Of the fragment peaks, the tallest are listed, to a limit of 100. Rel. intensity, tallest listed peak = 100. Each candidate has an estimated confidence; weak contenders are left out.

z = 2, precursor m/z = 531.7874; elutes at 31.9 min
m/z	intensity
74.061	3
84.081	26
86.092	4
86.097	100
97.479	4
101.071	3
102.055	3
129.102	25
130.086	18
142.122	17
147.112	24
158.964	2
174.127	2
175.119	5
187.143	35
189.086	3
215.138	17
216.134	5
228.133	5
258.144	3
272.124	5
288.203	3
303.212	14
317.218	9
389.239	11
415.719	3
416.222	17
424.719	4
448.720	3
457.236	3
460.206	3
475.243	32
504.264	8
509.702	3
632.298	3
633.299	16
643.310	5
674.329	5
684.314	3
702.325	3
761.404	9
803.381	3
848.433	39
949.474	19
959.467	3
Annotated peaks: 147.112 y1 +K | 389.239 y3 +LE | 504.264 y4 +D | 633.299 y5 +E | 761.404 y6 +K | 848.433 y7 +S | 424.719 y7^2 | 949.474 y8 +T | 475.243 y8^2 | 215.138 b2 +IT | 674.329 b6 | 129.102 y1-H2O | 130.086 y1-NH3 | 258.144 y2-H2O | 415.719 y7-H2O^2 | 187.143 a2 | 189.086 int TS | 216.134 int SK | 74.061 imm. T | 84.081 imm. K-NH3 | 86.097 imm. L/I | 102.055 imm. E
Putative IDs: {"ITSKEDLEK": "firm, 99%"}
PTMs: none | Molecular formula: C45H79N11O18 | Calculated monoisotopic mass: 1061.5605 Da | Mass error: -0.2 ppm | Share of listed intensity explained: 77% | Backbone bonds with an ion: 7 of 8 | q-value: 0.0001 | Protein match: Ribosomal RNA-processing protein 12 (RRP12, Q12754) | Neutral mass: 1061.560 Da | Order taken from the database: L7-E8

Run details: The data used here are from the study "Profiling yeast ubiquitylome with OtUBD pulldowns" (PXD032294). Source organism: Saccharomyces cerevisiae. Sample details: material: whole cell lysate, affinity pulldown eluate; medium: YPD; time: mid-exponential phase. enzyme=trypsin. Note that the instrument was Q Exactive.